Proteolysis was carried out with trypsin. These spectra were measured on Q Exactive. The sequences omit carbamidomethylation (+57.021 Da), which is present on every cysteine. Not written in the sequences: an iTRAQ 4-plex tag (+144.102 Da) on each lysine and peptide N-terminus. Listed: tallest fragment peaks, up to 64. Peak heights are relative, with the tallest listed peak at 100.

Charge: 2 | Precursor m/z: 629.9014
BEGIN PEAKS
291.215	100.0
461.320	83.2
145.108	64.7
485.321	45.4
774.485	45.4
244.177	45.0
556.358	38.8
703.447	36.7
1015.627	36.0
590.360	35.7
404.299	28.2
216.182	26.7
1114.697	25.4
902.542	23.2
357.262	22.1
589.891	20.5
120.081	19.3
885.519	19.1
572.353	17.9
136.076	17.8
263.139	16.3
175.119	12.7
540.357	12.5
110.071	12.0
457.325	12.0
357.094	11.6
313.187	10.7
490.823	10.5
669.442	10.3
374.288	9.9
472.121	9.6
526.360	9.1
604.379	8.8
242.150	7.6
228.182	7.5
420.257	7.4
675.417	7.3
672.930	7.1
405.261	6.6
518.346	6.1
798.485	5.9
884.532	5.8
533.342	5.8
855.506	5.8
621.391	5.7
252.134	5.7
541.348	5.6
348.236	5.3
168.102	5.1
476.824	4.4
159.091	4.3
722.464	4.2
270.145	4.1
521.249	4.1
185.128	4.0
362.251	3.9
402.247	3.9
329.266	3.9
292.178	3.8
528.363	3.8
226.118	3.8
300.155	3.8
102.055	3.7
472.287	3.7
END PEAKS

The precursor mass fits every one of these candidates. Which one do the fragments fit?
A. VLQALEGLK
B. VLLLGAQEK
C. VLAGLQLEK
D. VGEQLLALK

Choice A (VLQALEGLK).

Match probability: 0.99
What each peak is: 102.055 [imm E] | 145.108 [intact tag] | 185.128 [AL internal] | 216.182 [a1] | 242.150 [LQ internal] | 244.177 [b1] | 291.215 [y1] | 300.155 [LEG internal] | 313.187 [LQA internal] | 329.266 [a2] | 357.262 [b2] | 404.299 [y2] | 457.325 [a3] | 461.320 [y3] | 485.321 [b3] | 528.363 [a4] | 556.358 [b4] | 572.353 [y4-H2O] | 590.360 [y4] | 621.391 [parent-NH3(2+)] | 669.442 [b5] | 703.447 [y5] | 774.485 [y6] | 798.485 [b6] | 855.506 [b7] | 884.532 [y7-H2O] | 885.519 [y7-NH3] | 902.542 [y7] | 1015.627 [y8]